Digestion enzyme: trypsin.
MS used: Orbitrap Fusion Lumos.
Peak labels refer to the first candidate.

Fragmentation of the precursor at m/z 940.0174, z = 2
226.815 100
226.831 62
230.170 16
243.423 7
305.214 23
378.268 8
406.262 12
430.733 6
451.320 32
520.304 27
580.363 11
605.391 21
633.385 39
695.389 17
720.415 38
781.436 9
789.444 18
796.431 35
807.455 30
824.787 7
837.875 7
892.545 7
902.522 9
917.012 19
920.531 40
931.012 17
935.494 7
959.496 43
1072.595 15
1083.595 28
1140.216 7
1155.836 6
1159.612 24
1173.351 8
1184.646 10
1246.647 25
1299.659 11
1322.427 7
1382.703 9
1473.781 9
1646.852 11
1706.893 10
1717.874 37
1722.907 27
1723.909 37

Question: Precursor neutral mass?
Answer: (m/z − 1.00728) × 2 = 1878.020 Da.

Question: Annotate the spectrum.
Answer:
451.320 → y1 +K[TMTpro]
580.363 → y2 +E
695.389 → y3 +S[Formyl]
796.431 → y4 +T
959.496 → y5 +Y
1072.595 → y6 +L
1159.612 → y7 +S
1246.647 → y8 +S
1473.781 → y10 +NL
406.262 → b1 +[TMTpro]-T
520.304 → b2 +N
633.385 → b3 +L
720.415 → b4 +S
807.455 → b5 +S
920.531 → b6 +L
1083.595 → b7 +Y
1184.646 → b8 +T
1299.659 → b9 +S[Formyl]
789.444 → b5-H2O
902.522 → b6-H2O
378.268 → a1
605.391 → a3
892.545 → a6
931.012 → p-H2O++
305.214 → intact tag

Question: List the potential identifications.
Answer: [TMTpro]-TNLSSLYTS[Formyl]EK[TMTpro]
Conf.: 90%
Runners-up: none in contention